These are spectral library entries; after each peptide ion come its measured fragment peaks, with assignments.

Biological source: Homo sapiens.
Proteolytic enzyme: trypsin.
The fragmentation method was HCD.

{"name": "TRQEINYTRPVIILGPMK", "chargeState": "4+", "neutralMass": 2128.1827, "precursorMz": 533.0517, "peaks": {"101.071": [6, "immonium Q"], "102.055": [8, "immonium E"], "104.053": [7, "immonium M"], "110.071": 8, "113.071": 6, "120.081": 21, "127.087": [7, "internal GP-CO"], "129.102": [29, "y1-H2O"], "130.086": [15, "y1-NH3"], "136.075": [29, "immonium Y"], "147.112": [25, "y1"], "155.081": [14, "internal GP"], "169.133": [6, "internal PV-CO"], "171.112": [3, "internal LG"], "173.128": 9, "188.107": [3, "y3²⁺"], "197.128": [12, "internal PV"], "199.180": [9, "internal II-CO"], "201.105": [4, "internal PM-CO"], "201.123": 7, "227.175": [3, "internal II"], "229.099": [6, "internal PM"], "241.129": [10, "b2-NH3"], "244.134": 9, "244.165": 3, "249.619": [4, "b4-NH3²⁺"], "250.118": 5, "258.130": [8, "b4²⁺"], "258.156": [13, "b2"], "268.165": [7, "internal LGP"], "278.153": [7, "y2"], "286.120": [4, "internal GPM"], "291.670": 10, "300.676": 12, "323.207": 6, "357.195": [4, "y3-H2O"], "375.205": [32, "y3"], "386.214": [11, "b3"], "399.202": 3, "414.213": [4, "y4-H2O"], "432.227": [83, "y4"], "482.273": 4, "487.261": [17, "a4"], "515.256": [100, "b4"], "519.812": 6, "529.303": 14, "530.298": 4, "545.310": [61, "y5"], "547.308": 3, "573.288": [5, "b9-NH3²⁺"], "578.836": 3, "579.334": 3, "581.799": [9, "b9²⁺"], "595.353": 4, "600.343": [4, "a5"], "612.878": [25, "y11²⁺"], "628.341": [19, "b5"], "637.324": 3, "657.352": 7, "658.398": [21, "y6"], "665.863": 23, "670.853": [7, "b11-H2O²⁺"], "671.349": [17, "b11-NH3²⁺"], "679.363": 3, "679.861": [49, "b11²⁺"], "694.409": [41, "y12²⁺"], "704.394": 5, "713.396": 5, "713.894": 15, "722.405": 55, "727.401": [7, "b12-H2O²⁺"], "727.890": [23, "b12-NH3²⁺"], "730.423": 5, "734.889": 5, "735.906": 4, "736.403": [73, "b12²⁺"], "742.380": [14, "b6"], "742.915": [7, "y13-NH3²⁺"], "743.397": 8, "749.386": 3, "751.430": [57, "y13²⁺"], "756.915": 14, "770.429": 4, "770.933": 4, "776.421": 4, "778.948": 18, "784.435": [8, "b13-NH3²⁺"], "785.425": 3, "792.944": [32, "b13²⁺"], "797.357": 5, "844.470": 6, "910.436": 3, "957.559": 5, "967.598": [5, "y9"], "972.541": 4, "1013.612": 4, "1057.589": 4, "1070.640": 6, "1127.663": 7, "1128.683": 4}}
Certainty: 99%

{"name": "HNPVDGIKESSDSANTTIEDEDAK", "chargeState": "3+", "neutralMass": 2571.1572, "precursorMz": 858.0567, "peaks": {"110.071": [45, "immonium H"], "120.081": 2, "126.055": 2, "129.005": 4, "129.061": 2, "129.102": [16, "y1-H2O"], "130.087": [4, "y1-NH3"], "138.066": 2, "143.081": 2, "147.112": [8, "y1"], "165.077": 3, "201.088": 2, "207.087": 16, "218.149": [17, "y2"], "224.113": [7, "a2"], "226.119": 3, "235.082": [14, "b2-NH3"], "252.109": [100, "b2"], "261.154": 2, "333.175": [5, "y3"], "369.178": [2, "internal PVDG"], "413.205": 3, "414.234": [2, "internal DGIK"], "426.198": [4, "internal NPVD"], "448.227": [4, "b4"], "454.264": 4, "462.218": [11, "y4"], "482.263": [4, "internal PVDGI"], "495.756": [4, "b9²⁺"], "515.273": 2, "563.258": [13, "b5"], "572.316": 2, "577.247": [8, "y5"], "610.357": [2, "internal PVDGIK"], "640.301": [5, "b12²⁺"], "683.811": [2, "b13²⁺"], "705.359": 4, "706.287": [18, "y6"], "717.340": 3, "719.327": [3, "b14²⁺"], "721.389": 2, "733.359": [16, "b7"], "734.353": 5, "736.338": 2, "739.402": 3, "750.379": 2, "757.356": 2, "769.865": 2, "776.359": [5, "b15²⁺"], "806.118": 3, "806.358": 2, "812.879": 2, "819.371": [11, "y7"], "826.414": 2, "826.875": [6, "b16²⁺"], "828.420": 2, "833.376": 2, "840.691": 2, "846.380": 4, "848.887": 3, "852.045": [5, "precursor-H2O³⁺"], "852.390": [15, "precursor-NH3³⁺"], "853.442": 2, "868.399": [2, "b17-H2O²⁺"], "911.897": [3, "y17-NH3²⁺"], "920.416": [20, "y8"], "929.427": 2, "996.465": [2, "y19-H2O²⁺"], "1004.459": 2, "1005.464": [11, "y19²⁺"], "1021.466": [14, "y9"], "1028.487": 5, "1052.464": 2, "1055.973": [3, "b20²⁺"], "1062.964": [6, "y20²⁺"], "1071.508": 5, "1094.547": 3, "1118.478": [3, "y10-NH3"], "1135.507": [15, "y10"], "1136.494": 4, "1142.525": 2, "1143.513": 3, "1152.021": [7, "y22-H2O²⁺"], "1153.008": 4, "1161.034": [55, "y22²⁺"], "1178.005": [4, "b22²⁺"], "1179.576": 2, "1206.534": [5, "y11"], "1209.071": 2, "1209.554": [4, "y23-NH3²⁺"], "1218.070": [9, "y23²⁺"], "1218.553": 11, "1223.540": 2, "1293.575": [9, "y12"], "1408.587": [4, "y13"], "1495.618": [4, "y14"], "1496.641": 3, "1582.647": [6, "y15"], "1711.683": [4, "y16"], "2573.219": 2}}
Certainty: 99%

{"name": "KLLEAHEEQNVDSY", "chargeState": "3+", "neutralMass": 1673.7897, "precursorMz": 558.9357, "peaks": {"101.071": [11, "immonium Q"], "102.055": [14, "immonium E"], "110.071": [24, "immonium H"], "120.081": 14, "127.086": 14, "128.107": 7, "129.066": 5, "129.102": 80, "130.049": 10, "130.086": 15, "136.075": [100, "immonium Y"], "143.117": 6, "147.076": 16, "147.112": 24, "155.081": 16, "159.076": 5, "165.054": 32, "171.112": 5, "173.128": 19, "175.071": 6, "175.107": 7, "182.081": [89, "y1"], "183.112": 18, "186.124": 7, "187.144": 10, "199.180": 12, "200.139": 7, "201.123": 22, "203.065": 8, "207.112": 13, "215.139": 15, "218.150": 14, "223.107": 36, "226.155": 6, "227.174": 7, "229.153": 6, "240.134": 5, "242.150": 5, "242.185": [5, "b2"], "243.133": 13, "244.165": 7, "251.101": [11, "y2-H2O"], "258.144": 7, "269.113": [40, "y2"], "296.195": 22, "314.206": 6, "317.217": 6, "320.123": 8, "331.198": 7, "366.132": [11, "y3-H2O"], "437.209": 9, "475.750": [9, "b8²⁺"], "484.261": 6, "525.781": 7, "527.278": 15, "531.265": [7, "b9-NH3²⁺"], "539.778": [33, "b9²⁺"], "555.047": 9, "574.286": 6, "582.803": 10, "583.297": 7, "588.286": [17, "b10-NH3²⁺"], "591.269": 6, "596.800": [58, "b10²⁺"], "610.327": 10, "615.308": 6, "623.826": 9, "629.332": 7, "632.340": 14, "637.824": [9, "b11-NH3²⁺"], "646.341": [23, "b11²⁺"], "646.834": 15, "667.841": 17, "672.332": 7, "673.381": 7, "680.352": 7, "689.355": 20, "692.397": [7, "b6"], "695.336": [9, "b12-NH3²⁺"], "703.848": [15, "b12²⁺"], "704.340": 7, "710.872": 19, "713.302": 9, "721.370": 15, "724.392": 12, "759.431": 8, "760.407": 20, "764.357": 5, "785.411": 6, "802.444": 14, "802.897": 9, "803.432": [11, "b7-H2O"], "820.431": 6, "821.439": [9, "b7"], "873.502": 6, "915.514": 6, "950.476": [9, "b8"], "951.415": 6, "1078.537": [5, "b9"], "1192.578": [6, "b10"]}}
Certainty: 99%

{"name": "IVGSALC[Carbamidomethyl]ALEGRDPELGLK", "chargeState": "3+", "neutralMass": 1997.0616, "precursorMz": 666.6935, "peaks": {"104.778": 1, "110.071": 1, "120.081": 2, "125.615": 1, "129.102": [9, "y1-H2O"], "130.086": [6, "y1-NH3"], "133.043": [2, "immonium C(cam)"], "136.076": 1, "145.061": [1, "internal GS"], "147.112": [13, "y1"], "157.097": [2, "internal VG"], "157.133": [1, "internal AL-CO"], "185.129": [1, "internal AL"], "185.164": [100, "a2"], "198.087": [8, "internal GSA-H2O"], "200.139": 2, "213.159": [29, "b2"], "216.097": [5, "internal GSA"], "226.118": [1, "internal VGS-H2O"], "227.102": [1, "internal PE"], "228.133": 1, "232.074": [1, "internal C[Carbamidomethyl]A"], "244.128": [1, "internal VGS"], "254.149": 1, "260.196": [5, "y2"], "270.181": [4, "b3"], "272.124": 2, "274.122": [1, "internal LC[Carbamidomethyl]"], "284.160": 1, "297.155": 2, "301.186": 3, "311.171": 1, "315.166": [1, "internal VGSA"], "317.218": [14, "y3"], "329.183": [4, "internal GSAL"], "345.159": [3, "internal ALC[Carbamidomethyl]"], "359.028": 4, "397.204": [1, "internal PELG"], "400.258": [2, "a5"], "410.239": [1, "b5-H2O"], "428.250": [2, "b5"], "429.088": 1, "430.301": [13, "y4"], "482.296": 2, "489.212": 1, "492.775": [2, "y9²⁺"], "510.292": [2, "internal PELGL"], "542.235": 1, "557.293": [1, "y10²⁺"], "560.248": 2, "571.288": 1, "613.837": [1, "y11²⁺"], "642.317": 1, "645.351": 1, "649.359": [4, "y12²⁺"], "656.397": [38, "y6"], "725.350": 1, "729.373": [12, "y13²⁺"], "763.870": 2, "764.380": 2, "771.424": [1, "y7"], "785.914": [10, "y14²⁺"], "802.355": 3, "813.934": 2, "814.441": 2, "821.433": [9, "y15²⁺"], "856.443": [1, "y16-NH3²⁺"], "864.948": [7, "y16²⁺"], "884.455": [5, "y17-H2O²⁺"], "893.460": [80, "y17²⁺"], "894.940": 1, "915.432": 2, "933.988": [1, "y18-H2O²⁺"], "942.994": [18, "y18²⁺"], "949.503": 2, "967.499": 1, "984.546": [7, "y9"], "986.462": 2, "1015.498": 1, "1028.429": 1, "1073.505": 2, "1095.582": [1, "y10-H2O"], "1096.573": 1, "1113.588": [6, "y10"], "1130.524": 22, "1141.526": 1, "1198.548": 1, "1226.673": [5, "y11"], "1229.594": 4, "1297.707": [5, "y12"], "1311.632": 1, "1356.621": 6, "1441.710": 1, "1457.737": [5, "y13"], "1469.702": 3, "1526.722": 3, "1611.813": 1, "1639.810": 3}}
Certainty: 99%